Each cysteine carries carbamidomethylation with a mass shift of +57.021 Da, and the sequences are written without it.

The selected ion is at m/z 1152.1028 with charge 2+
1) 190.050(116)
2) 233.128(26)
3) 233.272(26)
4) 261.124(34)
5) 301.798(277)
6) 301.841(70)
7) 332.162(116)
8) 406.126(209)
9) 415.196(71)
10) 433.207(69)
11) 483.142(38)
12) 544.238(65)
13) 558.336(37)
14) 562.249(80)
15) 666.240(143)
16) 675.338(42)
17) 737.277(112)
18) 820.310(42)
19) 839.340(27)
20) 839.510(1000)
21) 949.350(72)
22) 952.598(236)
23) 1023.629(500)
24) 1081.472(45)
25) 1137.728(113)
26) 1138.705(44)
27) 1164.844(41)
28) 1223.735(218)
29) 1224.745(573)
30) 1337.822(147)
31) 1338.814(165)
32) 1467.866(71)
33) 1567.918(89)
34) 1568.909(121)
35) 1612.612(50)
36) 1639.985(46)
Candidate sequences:
  (ac)-M(ox)DTPYATEISIAIPAIQLAAR, probability 90%
Monoisotopic mass: 2302.1879 Da
Precursor mass error: +1.4 ppm
Matched intensity: 59%
Protein match: 3'(2'),5'-bisphosphate nucleotidase (SMACR_04112, A0A8S8ZIN2)
Protein positions: 1-21
Protein's organism: Sordaria macrospora
Neutral mass: 2302.191 Da
What each peak is: 190.05 [b(1)] | 233.13 [internal PY-CO] | 261.12 [internal PY] | 332.16 [internal PYA] | 406.13 [b(3)] | 433.21 [internal TPYA] | 558.34 [y(5)] | 562.25 [internal PYATE] | 666.24 [b(5)] | 737.28 [b(6)] | 820.31 [b(7)-H2O] | 839.51 [y(8)] | 949.35 [b(8)-H2O] | 952.60 [y(9)] | 1023.63 [y(10)] | 1223.74 [y(12)]

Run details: Species sampled: Sordaria macrospora. Conditions of this sample: strain: R19027 (wild type); genotype: wild type; genome: PRJNA391581; material: mycelium; time: 7 days; medium: BMM liquid medium; method: trypsin digestion, pH 8. The enzyme used for digestion was trypsin.